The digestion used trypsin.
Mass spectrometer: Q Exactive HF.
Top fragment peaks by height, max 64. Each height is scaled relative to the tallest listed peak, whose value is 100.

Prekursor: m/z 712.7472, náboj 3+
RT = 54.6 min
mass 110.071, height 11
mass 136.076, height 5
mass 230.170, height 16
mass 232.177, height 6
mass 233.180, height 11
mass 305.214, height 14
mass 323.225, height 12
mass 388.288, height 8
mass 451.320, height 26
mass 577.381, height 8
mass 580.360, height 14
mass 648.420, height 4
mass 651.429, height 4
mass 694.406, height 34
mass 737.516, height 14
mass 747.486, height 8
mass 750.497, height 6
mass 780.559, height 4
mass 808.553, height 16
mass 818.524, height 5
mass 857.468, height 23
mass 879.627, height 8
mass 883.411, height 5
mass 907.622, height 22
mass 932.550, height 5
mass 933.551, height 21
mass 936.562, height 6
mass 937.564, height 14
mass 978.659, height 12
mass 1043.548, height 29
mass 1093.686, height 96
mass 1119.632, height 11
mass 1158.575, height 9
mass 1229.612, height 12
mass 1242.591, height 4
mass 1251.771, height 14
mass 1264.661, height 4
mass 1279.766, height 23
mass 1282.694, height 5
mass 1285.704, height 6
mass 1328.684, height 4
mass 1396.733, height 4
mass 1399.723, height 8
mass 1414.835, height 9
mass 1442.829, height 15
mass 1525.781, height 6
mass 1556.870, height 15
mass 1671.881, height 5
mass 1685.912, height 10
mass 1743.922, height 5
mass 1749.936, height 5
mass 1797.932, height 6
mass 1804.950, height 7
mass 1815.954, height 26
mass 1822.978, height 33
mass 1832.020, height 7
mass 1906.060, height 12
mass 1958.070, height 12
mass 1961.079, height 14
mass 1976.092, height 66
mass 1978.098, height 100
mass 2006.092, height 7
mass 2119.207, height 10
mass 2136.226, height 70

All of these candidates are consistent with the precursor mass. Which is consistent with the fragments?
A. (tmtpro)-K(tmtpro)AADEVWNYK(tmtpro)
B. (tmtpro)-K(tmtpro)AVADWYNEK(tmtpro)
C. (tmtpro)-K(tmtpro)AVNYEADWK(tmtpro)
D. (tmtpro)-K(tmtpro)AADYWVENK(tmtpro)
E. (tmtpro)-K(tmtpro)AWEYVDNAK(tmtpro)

Answer: B, (tmtpro)-K(tmtpro)AVADWYNEK(tmtpro). Matched fragment ions of the b and y series: 6 for A, 18 for B, 8 for C, 8 for D and 6 for E.

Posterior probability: 99%
Peaks accounted for:
imm(Y)	136.076
cleaved tag	305.214
y1	451.320
y2	580.360
y3	694.406
b1	737.516
a2	780.559
b2	808.553
y4	857.468
a3	879.627
b3	907.622
b4	978.659
y5	1043.548
b5	1093.686
y6	1158.575
y7	1229.612
a6	1251.771
b6	1279.766
y8	1328.684
y9	1399.723
a7	1414.835
b7	1442.829
b8	1556.870
b9	1685.912
parent	2136.226